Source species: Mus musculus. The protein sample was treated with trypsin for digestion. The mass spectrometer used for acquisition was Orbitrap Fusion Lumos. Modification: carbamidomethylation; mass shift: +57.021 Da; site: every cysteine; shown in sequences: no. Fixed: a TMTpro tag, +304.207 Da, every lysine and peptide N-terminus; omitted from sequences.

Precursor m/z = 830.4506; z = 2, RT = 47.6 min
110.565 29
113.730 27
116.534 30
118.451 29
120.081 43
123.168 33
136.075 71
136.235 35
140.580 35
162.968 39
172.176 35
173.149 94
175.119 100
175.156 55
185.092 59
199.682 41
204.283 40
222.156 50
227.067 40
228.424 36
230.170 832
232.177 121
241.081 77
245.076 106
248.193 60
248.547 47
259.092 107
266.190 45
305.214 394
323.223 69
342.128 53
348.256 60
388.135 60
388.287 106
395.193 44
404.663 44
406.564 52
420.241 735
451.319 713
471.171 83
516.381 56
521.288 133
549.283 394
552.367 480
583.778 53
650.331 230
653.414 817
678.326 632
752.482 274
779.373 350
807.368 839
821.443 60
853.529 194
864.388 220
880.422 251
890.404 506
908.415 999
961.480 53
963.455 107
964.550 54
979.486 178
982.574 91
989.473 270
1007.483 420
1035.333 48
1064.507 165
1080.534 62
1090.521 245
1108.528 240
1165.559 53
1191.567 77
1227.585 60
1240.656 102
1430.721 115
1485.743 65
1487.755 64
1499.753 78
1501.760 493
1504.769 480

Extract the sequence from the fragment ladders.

The precursor appears at m/z 830.4506 with charge 2+; its neutral mass is 1658.887 Da.

y ladder from the C-terminus, baseline water + proton = 19.018:
y1 451.319: +432.301 = K(+304.21)
y2 552.367: +101.048 = T
y3 653.414: +101.047 = T
y4 752.482: +99.068 = V
y5 853.529: +101.047 = T
y6 982.574: +129.045 = E
y8 1240.656: +258.082 = a gap consistent with E + E
Last y ion to whole peptide (MH+): 419.24 = D with the terminal +304.21

Reading from the N-terminal end, the b series starts at a proton (1.007):
b1 420.241: +419.234 = D with the terminal +304.21
b2 549.283: +129.042 = E
b3 678.326: +129.043 = E
b4 807.368: +129.042 = E
b5 908.415: +101.047 = T
b6 1007.483: +99.068 = V
b7 1108.528: +101.045 = T
MH+ less water exceeds the last b ion by 533.36, corresponding to a gap consistent with K(+304.21) + T

Peptide matched to the spectrum: DEEETVTTK, computed mass 1658.886 Da.

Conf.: confident
Fragment matches: 451.32 -> y1; 552.37 -> y2; 653.41 -> y3; 752.48 -> y4; 853.53 -> y5; 982.57 -> y6; 1240.66 -> y8; 420.24 -> b1; 549.28 -> b2; 678.33 -> b3; 807.37 -> b4; 908.42 -> b5; 1007.48 -> b6; 1108.53 -> b7; 890.40 -> b5-H2O; 989.47 -> b6-H2O; 1090.52 -> b7-H2O; 1191.57 -> b8-H2O; 521.29 -> a2; 650.33 -> a3; 779.37 -> a4; 880.42 -> a5; 979.49 -> a6; 1080.53 -> a7; 821.44 -> precursor-H2O++; 241.08 -> internal-EE-H2O; 259.09 -> internal-EE; 388.14 -> internal-EEE; 305.21 -> intact tag